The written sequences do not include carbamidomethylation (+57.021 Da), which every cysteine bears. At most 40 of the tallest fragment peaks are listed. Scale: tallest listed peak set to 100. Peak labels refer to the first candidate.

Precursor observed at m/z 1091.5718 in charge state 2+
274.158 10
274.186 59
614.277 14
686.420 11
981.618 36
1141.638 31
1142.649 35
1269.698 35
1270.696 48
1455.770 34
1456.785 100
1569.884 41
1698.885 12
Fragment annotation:
y2 +VR: 274.19
y6: 686.42
y9 +PVV: 981.62
y10 +C: 1141.64
y11 +Q: 1269.70
y12 +W: 1455.77
b6: 614.28
y10 isotope: 1142.65
y11 isotope: 1270.70
Proposed sequence: AGLDQEIWQCPVVLLADVR
Estimated confidence: 0.90
Modified residues: only the fixed ones | Elemental formula: C97H156N26O29S | Error: +1.8 ppm | Intensity explained: 65% | Bond coverage: 7 of 18 | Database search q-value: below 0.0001 | Protein: GMP synthase [glutamine-hydrolyzing] (guaA, A0AAD3ZXZ8) | Residues the ladder does not order: A1-E6, P11-V13, L14-D17, V18-R19

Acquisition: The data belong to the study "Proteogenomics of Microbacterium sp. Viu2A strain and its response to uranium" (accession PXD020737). Source organism: Microbacterium sp. Shotgun proteomics of the bacterium Microbacterium sp. Viu2A exposed to 10 µM uranyl nitrate versus an unexposed control. Cells were sampled 30 min, 4 h and 24 h after exposure, and proteins were identified against a database derived from the strain's complete genome. Sample conditions: strain: Viu2A. Proteins were proteolysed with trypsin. For these measurements the instrument was Q Exactive HF.